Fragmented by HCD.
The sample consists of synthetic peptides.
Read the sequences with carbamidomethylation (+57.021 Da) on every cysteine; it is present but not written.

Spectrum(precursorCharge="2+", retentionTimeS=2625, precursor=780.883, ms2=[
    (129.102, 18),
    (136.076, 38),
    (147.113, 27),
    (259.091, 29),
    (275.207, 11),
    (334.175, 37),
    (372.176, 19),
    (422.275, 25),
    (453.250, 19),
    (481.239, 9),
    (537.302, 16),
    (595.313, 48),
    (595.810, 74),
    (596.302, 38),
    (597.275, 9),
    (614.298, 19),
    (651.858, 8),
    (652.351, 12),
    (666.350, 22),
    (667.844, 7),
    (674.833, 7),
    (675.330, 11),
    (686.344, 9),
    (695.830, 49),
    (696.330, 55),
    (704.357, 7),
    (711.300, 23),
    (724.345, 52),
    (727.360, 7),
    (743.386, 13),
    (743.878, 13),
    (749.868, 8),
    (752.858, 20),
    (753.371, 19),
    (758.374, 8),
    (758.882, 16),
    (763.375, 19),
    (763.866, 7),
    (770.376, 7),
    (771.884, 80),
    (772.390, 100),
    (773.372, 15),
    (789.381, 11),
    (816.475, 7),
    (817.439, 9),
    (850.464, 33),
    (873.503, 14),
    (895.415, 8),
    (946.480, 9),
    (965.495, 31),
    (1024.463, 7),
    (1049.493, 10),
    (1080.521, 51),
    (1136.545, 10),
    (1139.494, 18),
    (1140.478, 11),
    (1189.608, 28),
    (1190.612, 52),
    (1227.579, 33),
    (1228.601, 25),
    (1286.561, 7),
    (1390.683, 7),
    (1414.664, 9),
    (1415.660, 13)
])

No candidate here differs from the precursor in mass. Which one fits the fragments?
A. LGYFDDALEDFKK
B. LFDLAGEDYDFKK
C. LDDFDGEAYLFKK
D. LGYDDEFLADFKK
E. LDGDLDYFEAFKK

A (LGYFDDALEDFKK).

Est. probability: 99%
Marked peaks: 147.113 (y1 +K), 275.207 (y2 +K), 422.275 (y3 +F), 537.302 (y4 +D), 666.350 (y5 +E), 850.464 (y7 +AL), 965.495 (y8 +D), 1080.521 (y9 +D), 1227.579 (y10 +F), 614.298 (y10++), 695.830 (y11++ +Y), 724.345 (y12++ +G), 334.175 (b3 +LGY), 481.239 (b4 +F), 711.300 (b6 +DD), 895.415 (b8 +AL), 1024.463 (b9 +E), 1139.494 (b10 +D), 1286.561 (b11 +F), 1414.664 (b12 +K), 129.102 (y1-H2O), 453.250 (a4), 771.884 (precursor-H2O++), 136.076 (imm. Y), 696.330 (y11++ iso1), 772.390 (precursor-H2O++ iso1), 1415.660 (b12 iso1)